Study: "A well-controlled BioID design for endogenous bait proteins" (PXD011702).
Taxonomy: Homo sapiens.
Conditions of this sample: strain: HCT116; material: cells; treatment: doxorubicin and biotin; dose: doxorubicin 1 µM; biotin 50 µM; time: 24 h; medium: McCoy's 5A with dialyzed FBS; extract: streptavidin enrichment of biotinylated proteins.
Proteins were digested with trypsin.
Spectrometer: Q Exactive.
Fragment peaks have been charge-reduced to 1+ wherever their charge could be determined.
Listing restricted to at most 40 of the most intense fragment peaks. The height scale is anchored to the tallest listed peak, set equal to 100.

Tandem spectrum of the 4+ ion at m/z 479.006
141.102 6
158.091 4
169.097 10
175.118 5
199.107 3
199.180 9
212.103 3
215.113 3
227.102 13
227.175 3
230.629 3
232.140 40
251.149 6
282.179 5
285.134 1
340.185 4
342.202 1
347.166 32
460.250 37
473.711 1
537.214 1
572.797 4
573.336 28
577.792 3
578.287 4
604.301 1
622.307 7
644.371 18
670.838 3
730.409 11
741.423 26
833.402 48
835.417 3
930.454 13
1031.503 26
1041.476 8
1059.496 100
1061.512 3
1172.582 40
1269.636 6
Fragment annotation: int(PA-CO) (141.102); y1-NH3 (158.091); int(PA) (169.097); y1 (175.118); int(PE-CO) (199.107); int(LL-CO) (199.180); int(PN) (212.103); y2-NH3 (215.113); int(PE) (227.102); int(LL) (227.175); y4²⁺ (230.629); y2 (232.140); b2 (251.149); int(IPA) (282.179); int(HF) (285.134); int(PEI) (340.185); int(LLD) (342.202); y3 (347.166); y4 (460.250); y5 (573.336); b10-H2O²⁺ (577.792); b5-H2O (604.301); b5 (622.307); y6 (644.371); b12²⁺ (670.838); y7 (741.423); b7 (833.402); b8 (930.454); a9 (1031.503); b9 (1059.496); b10 (1172.582); b11 (1269.636)
Ranked matches: {"LHFHSPNPEIPALLDGR": "99%"}
PTMs: none | Chemical formula: C87H133N25O24 | Calculated mass: 1911.9955 Da | Protein match: Fatty acid synthase (FASN, P49327) | Position in protein: 357-373 | Organism: Homo sapiens | Observed mass: 1911.995 Da | Order not shown by the fragments: L1-H2, F3-S5, P6-N7